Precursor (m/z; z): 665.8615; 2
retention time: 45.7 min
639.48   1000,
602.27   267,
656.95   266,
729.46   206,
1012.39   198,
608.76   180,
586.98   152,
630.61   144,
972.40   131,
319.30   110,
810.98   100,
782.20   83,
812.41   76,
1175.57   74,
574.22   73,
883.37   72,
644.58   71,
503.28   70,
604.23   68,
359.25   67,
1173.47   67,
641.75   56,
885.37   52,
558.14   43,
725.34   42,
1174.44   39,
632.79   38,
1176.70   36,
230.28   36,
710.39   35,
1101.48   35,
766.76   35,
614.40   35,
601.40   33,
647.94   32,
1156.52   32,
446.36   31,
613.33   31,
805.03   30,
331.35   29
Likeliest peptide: (+229.16)-ESGVPLAEGSR, 0.99
PTMs: a TMT 6/10/11-plex tag on the N-terminus
Chemical formula: C53[13C]4H96N15[15N]O20
Mass error: -0.5 ppm
Explained intensity: 41%
Bonds covered: 8 of 10
Protein match: Protein WWC2 (Wwc2, Q6NXJ0)
Observed mass: 1329.708 Da
Labelled peaks: 319.30 [y3] | 331.35 [a1] | 359.25 [b1] | 446.36 [b2] | 503.28 [b3] | 574.22 [a4] | 602.27 [b4] | 614.40 [y6-H2O] | 656.95 [p-H2O++] | 729.46 [y7] | 812.41 [b6] | 883.37 [b7] | 885.37 [y9] | 972.40 [y10] | 1012.39 [b8] | 1156.52 [b10]

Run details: The analysed material came from Mus musculus. Proteolytic enzyme: trypsin. The data were collected using CID fragmentation. Fragment m/z values are accurate only to about 0.5.